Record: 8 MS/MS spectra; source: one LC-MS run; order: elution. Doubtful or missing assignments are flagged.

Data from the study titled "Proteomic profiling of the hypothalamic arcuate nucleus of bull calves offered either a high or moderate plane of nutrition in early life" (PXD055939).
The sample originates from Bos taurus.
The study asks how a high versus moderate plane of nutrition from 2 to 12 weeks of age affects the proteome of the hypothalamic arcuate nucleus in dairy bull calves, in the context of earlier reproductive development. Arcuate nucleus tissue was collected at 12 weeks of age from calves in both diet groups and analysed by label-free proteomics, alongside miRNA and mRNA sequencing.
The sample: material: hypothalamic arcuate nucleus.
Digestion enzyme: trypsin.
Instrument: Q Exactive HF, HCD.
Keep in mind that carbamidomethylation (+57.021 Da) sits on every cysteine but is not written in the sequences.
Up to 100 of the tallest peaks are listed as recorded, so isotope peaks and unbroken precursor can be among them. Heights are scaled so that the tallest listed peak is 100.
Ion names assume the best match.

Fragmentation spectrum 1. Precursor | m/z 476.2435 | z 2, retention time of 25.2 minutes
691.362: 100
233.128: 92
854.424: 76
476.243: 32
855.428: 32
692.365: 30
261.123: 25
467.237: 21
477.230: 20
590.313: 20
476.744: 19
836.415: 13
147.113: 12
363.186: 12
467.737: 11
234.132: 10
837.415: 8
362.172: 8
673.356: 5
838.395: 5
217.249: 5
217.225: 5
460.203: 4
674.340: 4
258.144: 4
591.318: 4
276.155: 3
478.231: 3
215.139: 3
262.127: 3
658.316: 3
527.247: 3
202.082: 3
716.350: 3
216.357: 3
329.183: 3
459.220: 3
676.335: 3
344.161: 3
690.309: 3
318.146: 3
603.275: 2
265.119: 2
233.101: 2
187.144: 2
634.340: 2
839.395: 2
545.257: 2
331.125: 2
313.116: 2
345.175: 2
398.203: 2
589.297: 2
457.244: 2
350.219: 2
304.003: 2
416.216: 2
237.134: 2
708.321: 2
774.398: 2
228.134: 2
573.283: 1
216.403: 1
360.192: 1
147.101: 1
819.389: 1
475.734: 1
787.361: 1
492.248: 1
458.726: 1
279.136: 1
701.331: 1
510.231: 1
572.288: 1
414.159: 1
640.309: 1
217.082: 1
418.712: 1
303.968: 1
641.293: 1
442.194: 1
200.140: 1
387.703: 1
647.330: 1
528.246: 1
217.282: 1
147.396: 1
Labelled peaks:
147.113,y1
276.155,y2
363.186,y3
590.313,y5
691.362,y6
854.424,y7
261.123,b2
362.172,b3
589.297,b5
676.335,b6
258.144,y2-H2O
345.175,y3-H2O
459.220,y4-H2O
460.203,y4-NH3
573.283,y5-NH3
673.356,y6-H2O
674.340,y6-NH3
836.415,y7-H2O
418.712,y7-H2O^2+
344.161,b3-H2O
457.244,b4-H2O
658.316,b6-H2O
787.361,b7-H2O
233.128,a2
467.237,parent-H2O^2+
476.243,parent^2+
187.144,internal-TL-CO
200.140,internal-LN-CO
202.082,internal-NS
215.139,internal-TL
217.082,internal-SE
228.134,internal-LN
265.119,internal-YT
313.116,internal-NSE-H2O
329.183,internal-TLN
331.125,internal-NSE
416.216,internal-TLNS
492.248,internal-YTLN
234.132,a2 isotope
262.127,b2 isotope
467.737,parent-H2O^2+ isotope
476.744,parent^2+ isotope
591.318,y5 isotope
692.365,y6 isotope
837.415,y7-H2O isotope
855.428,y7 isotope
Call: PYTLNSEK
Posterior probability: 0.99

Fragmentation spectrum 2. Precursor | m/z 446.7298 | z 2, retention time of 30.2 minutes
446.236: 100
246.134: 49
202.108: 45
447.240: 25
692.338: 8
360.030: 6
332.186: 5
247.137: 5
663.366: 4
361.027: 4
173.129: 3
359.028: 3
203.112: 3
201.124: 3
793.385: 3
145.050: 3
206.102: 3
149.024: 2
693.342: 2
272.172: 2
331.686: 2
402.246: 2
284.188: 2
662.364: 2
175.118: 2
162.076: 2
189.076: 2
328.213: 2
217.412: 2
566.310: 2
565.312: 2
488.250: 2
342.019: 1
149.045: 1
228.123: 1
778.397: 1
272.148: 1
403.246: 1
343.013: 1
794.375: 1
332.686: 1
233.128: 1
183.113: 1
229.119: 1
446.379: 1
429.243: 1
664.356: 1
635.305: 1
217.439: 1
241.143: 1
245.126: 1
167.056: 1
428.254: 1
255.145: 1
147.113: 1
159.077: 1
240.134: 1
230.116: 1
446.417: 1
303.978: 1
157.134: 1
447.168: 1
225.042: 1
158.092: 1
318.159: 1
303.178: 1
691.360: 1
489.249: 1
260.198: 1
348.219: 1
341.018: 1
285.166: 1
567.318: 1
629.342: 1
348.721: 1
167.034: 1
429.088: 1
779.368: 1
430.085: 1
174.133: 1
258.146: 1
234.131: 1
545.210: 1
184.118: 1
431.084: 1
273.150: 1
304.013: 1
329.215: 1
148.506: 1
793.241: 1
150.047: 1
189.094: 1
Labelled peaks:
175.118,y1
272.172,y2
488.250,y4
318.159,y5^2+
692.338,y6
793.385,y7
201.124,b2
258.146,b3
158.092,y1-NH3
255.145,y2-NH3
183.113,b2-H2O
240.134,b3-H2O
173.129,a2
174.133,a2 isotope
184.118,b2-H2O isotope
489.249,y4 isotope
693.342,y6 isotope
Call: VTGFSEPR
Posterior probability: 0.90

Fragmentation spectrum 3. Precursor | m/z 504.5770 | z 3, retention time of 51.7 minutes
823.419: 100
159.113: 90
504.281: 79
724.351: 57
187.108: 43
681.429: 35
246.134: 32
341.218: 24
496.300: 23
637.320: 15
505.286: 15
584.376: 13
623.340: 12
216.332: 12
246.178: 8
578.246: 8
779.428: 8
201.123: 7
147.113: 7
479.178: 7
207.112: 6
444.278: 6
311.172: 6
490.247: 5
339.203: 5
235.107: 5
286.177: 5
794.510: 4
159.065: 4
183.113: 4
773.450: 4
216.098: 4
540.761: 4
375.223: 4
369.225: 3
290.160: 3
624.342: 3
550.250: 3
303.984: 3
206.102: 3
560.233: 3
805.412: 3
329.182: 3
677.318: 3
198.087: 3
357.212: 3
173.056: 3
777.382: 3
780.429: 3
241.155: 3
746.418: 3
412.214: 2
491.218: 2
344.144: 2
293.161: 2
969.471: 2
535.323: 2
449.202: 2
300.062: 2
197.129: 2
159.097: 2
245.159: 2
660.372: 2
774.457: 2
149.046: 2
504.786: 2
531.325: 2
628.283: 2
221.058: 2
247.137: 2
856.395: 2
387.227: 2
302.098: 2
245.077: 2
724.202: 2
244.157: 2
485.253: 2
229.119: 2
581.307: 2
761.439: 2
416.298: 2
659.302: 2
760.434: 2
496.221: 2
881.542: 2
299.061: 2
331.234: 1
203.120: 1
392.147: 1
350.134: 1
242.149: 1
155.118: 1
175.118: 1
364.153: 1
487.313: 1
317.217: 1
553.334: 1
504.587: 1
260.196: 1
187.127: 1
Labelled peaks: no assignments
Call: unassigned

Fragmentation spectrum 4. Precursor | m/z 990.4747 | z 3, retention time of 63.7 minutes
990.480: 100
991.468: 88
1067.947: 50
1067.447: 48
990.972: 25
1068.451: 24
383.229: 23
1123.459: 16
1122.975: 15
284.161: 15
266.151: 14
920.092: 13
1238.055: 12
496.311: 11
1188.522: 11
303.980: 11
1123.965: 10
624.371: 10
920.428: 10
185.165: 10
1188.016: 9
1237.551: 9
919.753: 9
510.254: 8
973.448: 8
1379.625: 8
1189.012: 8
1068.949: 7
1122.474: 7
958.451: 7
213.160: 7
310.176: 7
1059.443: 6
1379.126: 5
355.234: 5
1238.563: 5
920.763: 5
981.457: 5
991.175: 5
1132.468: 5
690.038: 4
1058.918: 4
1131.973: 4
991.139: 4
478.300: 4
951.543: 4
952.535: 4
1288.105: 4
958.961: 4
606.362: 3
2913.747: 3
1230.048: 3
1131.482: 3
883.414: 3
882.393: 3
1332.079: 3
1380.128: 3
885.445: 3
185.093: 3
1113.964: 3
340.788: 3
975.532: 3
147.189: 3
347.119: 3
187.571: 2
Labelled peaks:
310.176,y2
510.254,y4
1067.447,y20^2+
1131.482,y21^2+
1188.016,y22^2+
1237.551,y23^2+
1379.126,y26^2+
919.753,y26^3+
213.160,b2
496.311,b5
1122.474,y21-H2O^2+
478.300,b5-H2O
185.165,a2
185.093,internal-PS
266.151,internal-PSV-H2O
284.161,internal-PSV
383.229,internal-PSVV
624.371,internal-PSVVIQ
920.092,y26^3+ isotope
920.428,y26^3+ 2nd isotope
920.763,y26^3+ 3rd isotope
1067.947,y20^2+ isotope
1068.451,y20^2+ 2nd isotope
1068.949,y20^2+ 3rd isotope
1122.975,y21-H2O^2+ isotope
1188.522,y22^2+ isotope
1238.055,y23^2+ isotope
1238.563,y23^2+ 2nd isotope
1379.625,y26^2+ isotope
1380.128,y26^2+ 2nd isotope
Call: VIPSVVIQPASNN(+0.98)EGEGEHEGTVDAEYK
Posterior probability: 0.30
Other candidates: VIPSVVIQPASN(+0.98)NEGEGEHEGTVDAEYK - 0.25; another sequence or form - 0.45

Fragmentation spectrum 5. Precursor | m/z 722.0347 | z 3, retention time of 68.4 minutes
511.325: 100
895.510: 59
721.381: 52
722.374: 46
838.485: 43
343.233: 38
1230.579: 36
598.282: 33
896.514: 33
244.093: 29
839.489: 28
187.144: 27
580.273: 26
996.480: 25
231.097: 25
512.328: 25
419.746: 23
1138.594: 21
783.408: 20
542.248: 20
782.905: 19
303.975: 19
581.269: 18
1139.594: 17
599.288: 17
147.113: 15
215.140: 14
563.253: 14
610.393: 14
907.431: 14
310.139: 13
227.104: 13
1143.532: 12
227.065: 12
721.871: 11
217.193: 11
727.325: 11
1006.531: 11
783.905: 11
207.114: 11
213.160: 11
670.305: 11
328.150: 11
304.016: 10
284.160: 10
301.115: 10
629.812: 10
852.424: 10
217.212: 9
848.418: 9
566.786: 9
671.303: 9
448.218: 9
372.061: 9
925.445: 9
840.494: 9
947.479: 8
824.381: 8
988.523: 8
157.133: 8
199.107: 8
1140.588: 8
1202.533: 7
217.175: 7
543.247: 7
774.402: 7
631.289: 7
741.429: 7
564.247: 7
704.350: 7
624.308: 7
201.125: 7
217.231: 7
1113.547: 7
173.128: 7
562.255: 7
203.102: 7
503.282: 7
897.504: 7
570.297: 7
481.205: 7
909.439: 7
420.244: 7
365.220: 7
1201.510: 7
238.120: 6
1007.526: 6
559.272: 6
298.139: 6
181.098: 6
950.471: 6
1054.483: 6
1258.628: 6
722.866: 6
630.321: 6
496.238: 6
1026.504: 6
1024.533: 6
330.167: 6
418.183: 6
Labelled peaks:
147.113,y1
343.233,y3
511.325,y5
610.393,y6
741.429,y7
838.485,y8
419.746,y8^2+
895.510,y9
1138.594,y11
782.905,y15^2+
244.093,b2
301.115,b3
598.282,b6
824.381,b8
1006.531,y10-NH3
227.065,b2-NH3
481.205,b5-H2O
580.273,b6-H2O
173.128,internal-TV-CO
181.098,internal-PT-H2O
199.107,internal-PT
201.125,internal-TV
203.102,internal-ET-CO
227.104,internal-PE
231.097,internal-ET
310.139,internal-PET-H2O
328.150,internal-PET
330.167,internal-ETV
365.220,internal-VPAP
542.248,internal-PETVD
670.305,internal-PETVDQ
420.244,y8^2+ isotope
512.328,y5 isotope
543.247,internal-PETVD isotope
599.288,b6 isotope
671.303,internal-PETVDQ isotope
783.408,y15^2+ isotope
783.905,y15^2+ 2nd isotope
839.489,y8 isotope
840.494,y8 2nd isotope
896.514,y9 isotope
1007.526,y10-NH3 isotope
1139.594,y11 isotope
1140.588,y11 2nd isotope
Call: DQGPTVPETVDQGPMVPAPVK isolated at M+2
Posterior probability: 0.99

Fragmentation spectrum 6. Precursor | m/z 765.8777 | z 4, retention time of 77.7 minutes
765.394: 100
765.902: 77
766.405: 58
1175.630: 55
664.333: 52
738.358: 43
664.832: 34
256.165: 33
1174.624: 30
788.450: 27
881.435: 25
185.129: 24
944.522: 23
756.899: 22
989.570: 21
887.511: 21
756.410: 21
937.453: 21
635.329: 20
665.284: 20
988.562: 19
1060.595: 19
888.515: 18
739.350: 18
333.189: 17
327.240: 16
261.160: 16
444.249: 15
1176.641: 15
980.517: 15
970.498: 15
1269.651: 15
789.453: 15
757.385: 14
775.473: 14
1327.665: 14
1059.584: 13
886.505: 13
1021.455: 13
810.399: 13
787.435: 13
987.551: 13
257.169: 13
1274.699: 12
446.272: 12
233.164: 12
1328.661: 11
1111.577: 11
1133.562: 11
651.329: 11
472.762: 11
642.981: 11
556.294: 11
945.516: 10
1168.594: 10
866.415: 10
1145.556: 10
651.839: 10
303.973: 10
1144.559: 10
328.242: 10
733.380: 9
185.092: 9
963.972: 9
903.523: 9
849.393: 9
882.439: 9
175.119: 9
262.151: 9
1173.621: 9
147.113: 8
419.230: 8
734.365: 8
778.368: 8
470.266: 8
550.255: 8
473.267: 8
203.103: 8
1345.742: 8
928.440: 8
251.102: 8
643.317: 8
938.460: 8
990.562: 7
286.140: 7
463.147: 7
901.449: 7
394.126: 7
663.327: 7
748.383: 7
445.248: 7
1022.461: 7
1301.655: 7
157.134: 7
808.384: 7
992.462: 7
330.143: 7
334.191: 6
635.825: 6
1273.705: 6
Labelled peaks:
175.119,y1
808.384,y14^2+
963.972,y17^2+
642.981,y17^3+
970.498,b9
1133.562,b10
643.317,y17^3+ isotope
Call: SLEHLGYLGYPTLCEQDSQAHAITVTR isolated at M+1
Posterior probability: 0.50
Other candidates: another sequence or form - 0.50

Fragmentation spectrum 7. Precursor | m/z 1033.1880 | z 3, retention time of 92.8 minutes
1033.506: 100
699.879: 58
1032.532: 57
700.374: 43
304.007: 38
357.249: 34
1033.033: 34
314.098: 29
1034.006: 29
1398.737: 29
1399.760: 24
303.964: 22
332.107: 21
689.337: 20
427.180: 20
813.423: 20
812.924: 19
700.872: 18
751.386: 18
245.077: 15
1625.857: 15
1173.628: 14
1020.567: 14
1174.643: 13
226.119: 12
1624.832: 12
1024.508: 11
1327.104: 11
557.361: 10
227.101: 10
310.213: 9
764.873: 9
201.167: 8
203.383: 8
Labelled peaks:
357.249,y3
557.361,y5
1173.628,y11
1398.737,y13
699.879,y13^2+
1624.832,y15
812.924,y15^2+
245.077,b2
332.107,b3
314.098,b3-H2O
427.180,b4-H2O
226.119,internal-PQ
227.101,internal-PE
310.213,internal-PLV
700.374,y13^2+ isotope
700.872,y13^2+ 2nd isotope
813.423,y15^2+ isotope
Call: DESLPLVQGSASEASPEPQSEDLTASLPLK isolated at M+2
Posterior probability: 0.60
Other candidates: another sequence or form - 0.40

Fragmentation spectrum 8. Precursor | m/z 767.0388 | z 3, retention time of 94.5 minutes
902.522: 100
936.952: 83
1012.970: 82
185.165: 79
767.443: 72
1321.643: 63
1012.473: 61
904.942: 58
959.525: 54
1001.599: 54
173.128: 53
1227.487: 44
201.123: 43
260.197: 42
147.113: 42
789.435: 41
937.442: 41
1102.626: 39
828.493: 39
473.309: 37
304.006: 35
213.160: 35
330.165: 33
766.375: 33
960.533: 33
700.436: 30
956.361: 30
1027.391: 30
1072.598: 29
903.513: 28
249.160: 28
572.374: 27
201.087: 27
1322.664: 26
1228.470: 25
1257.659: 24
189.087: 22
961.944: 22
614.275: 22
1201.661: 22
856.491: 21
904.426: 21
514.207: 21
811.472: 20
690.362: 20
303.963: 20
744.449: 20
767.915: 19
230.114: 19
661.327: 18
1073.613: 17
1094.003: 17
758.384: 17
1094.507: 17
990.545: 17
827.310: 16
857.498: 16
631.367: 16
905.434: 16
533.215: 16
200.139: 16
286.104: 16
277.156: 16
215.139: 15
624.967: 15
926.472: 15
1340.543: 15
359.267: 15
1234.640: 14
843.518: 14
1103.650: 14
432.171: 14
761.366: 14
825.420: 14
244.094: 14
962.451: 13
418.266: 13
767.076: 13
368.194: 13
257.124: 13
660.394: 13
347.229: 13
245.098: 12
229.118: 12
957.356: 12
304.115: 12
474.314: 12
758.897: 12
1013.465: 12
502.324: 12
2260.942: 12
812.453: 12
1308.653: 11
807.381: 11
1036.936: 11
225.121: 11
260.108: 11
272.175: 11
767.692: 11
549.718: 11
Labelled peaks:
147.113,y1
260.197,y2
359.267,y3
473.309,y4
572.374,y5
700.436,y6
828.493,y7
959.525,y8
1072.598,y9
1201.661,y10
368.194,b4
827.310,b9
956.361,b10
1027.391,b11
1227.487,b13
1340.543,b14
811.472,y7-NH3
761.366,parent-NH3^3+
474.314,y4 isotope
957.356,b10 isotope
960.533,y8 isotope
Call: NPGVGN(+0.98)GDDEAAELMQQVNVLK
Posterior probability: 0.85
Other candidates: another sequence or form - 0.15